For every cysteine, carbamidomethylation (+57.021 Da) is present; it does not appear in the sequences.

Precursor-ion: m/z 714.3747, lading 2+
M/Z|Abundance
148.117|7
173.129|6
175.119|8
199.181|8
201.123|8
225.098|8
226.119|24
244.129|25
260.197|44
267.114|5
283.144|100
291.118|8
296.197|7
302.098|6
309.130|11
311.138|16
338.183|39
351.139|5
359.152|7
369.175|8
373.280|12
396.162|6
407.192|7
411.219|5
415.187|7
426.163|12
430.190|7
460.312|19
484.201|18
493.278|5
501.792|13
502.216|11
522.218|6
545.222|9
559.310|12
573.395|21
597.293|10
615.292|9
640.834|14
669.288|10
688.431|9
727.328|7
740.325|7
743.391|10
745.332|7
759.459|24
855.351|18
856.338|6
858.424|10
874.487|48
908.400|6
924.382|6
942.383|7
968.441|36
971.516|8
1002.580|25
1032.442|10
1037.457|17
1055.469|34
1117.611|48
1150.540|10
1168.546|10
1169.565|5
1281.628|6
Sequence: FYDKDADLSLIK
Confidence in the match: almost certain
Could also be: none
Formula: C66H102N14O21; Precursor mass error: +0.3 ppm; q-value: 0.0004; Neutral mass: 1426.735 Da; Termini: one end was not made by the enzyme; Order not fixed by the main ion series: none
Peaks accounted for:
a2	283.144
y10	1117.611
y8	874.487
y2	260.197
b8	968.441
b9	1055.469
DK internal	244.129
y9	1002.580
y7	759.459
y5	573.395
y4	460.312
b7	855.351
b9-H2O	1037.457
b2	311.138
y11^2+	640.834
y9^2+	501.792
b3	426.163
y10^2+	559.310
y3	373.280
b5	669.288
b10-H2O	1150.540
b10	1168.546
y6	688.431
LS internal	201.123
DKD internal	359.152
DKDA internal	430.190
b6	740.325
YDK internal	407.192
DAD internal	302.098
LS-CO internal	173.129
b11	1281.628
YDKD internal	522.218
y9-NH3^2+	493.278

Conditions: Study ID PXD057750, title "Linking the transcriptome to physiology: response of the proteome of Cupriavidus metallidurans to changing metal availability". The sample was sourced from Cupriavidus metallidurans CH34. The protease used was trypsin. Instrument used: Orbitrap Exploris 480. Fragmentation used: HCD.